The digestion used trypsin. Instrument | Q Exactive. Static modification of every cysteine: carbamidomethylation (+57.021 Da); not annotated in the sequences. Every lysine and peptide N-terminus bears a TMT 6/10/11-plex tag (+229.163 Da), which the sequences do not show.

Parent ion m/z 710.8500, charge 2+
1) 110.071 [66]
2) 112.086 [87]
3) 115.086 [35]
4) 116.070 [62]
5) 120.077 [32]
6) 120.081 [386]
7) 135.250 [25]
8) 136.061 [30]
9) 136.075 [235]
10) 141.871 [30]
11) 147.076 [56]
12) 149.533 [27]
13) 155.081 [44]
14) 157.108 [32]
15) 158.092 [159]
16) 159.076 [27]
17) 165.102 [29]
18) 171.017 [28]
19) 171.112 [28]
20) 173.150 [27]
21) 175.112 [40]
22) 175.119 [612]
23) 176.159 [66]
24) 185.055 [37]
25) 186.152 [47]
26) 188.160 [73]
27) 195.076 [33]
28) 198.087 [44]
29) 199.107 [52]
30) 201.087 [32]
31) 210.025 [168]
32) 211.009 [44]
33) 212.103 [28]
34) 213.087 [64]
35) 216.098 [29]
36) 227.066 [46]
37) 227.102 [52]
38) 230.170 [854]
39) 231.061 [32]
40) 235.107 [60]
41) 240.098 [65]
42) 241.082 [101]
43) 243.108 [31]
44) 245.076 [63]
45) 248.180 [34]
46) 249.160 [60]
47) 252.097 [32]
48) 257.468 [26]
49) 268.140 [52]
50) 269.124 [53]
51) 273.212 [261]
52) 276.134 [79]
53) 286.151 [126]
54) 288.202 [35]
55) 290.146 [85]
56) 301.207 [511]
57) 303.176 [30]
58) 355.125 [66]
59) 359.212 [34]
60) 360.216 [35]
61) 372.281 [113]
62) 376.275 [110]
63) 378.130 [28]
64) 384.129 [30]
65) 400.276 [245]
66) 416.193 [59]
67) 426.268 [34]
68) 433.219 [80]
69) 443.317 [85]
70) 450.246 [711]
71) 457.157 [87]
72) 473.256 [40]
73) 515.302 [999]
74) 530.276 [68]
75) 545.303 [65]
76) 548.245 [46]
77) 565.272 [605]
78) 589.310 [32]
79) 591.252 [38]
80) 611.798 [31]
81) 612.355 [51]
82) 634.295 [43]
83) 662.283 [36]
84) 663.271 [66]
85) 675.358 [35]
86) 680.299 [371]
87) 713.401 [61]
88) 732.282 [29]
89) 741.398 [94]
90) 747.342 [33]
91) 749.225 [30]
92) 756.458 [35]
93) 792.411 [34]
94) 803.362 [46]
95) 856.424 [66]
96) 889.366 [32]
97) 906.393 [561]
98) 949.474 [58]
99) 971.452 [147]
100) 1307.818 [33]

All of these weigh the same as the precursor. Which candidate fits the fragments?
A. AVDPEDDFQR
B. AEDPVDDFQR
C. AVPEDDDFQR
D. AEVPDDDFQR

Choose A, AVDPEDDFQR.

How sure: confident
Matched peaks:
515.302  b(3)
230.170  intact tag
450.246  y(3)
175.119  y(1)
565.272  y(4)
906.393  y(7)
301.207  b(1)
120.081  immonium F
680.299  y(5)
273.212  a(1)
400.276  b(2)
158.092  y(1)-NH3
971.452  b(7)
286.151  y(2)-NH3
372.281  a(2)
741.398  b(5)
457.157  internal DPED
112.086  immonium R-NH3
433.219  y(3)-NH3
276.134  internal FQ
663.271  y(5)-NH3
856.424  b(6)
213.087  internal DP
245.076  internal ED
713.401  a(5)
227.102  internal PE
199.107  internal PE-CO
612.355  b(4)
227.066  internal ED-H2O
548.245  y(4)-NH3
662.283  y(5)-H2O
231.061  internal DD
157.108  y(1)-H2O
889.366  y(7)-NH3
303.176  y(2)
732.282  internal PEDDFQ
378.130  internal DDF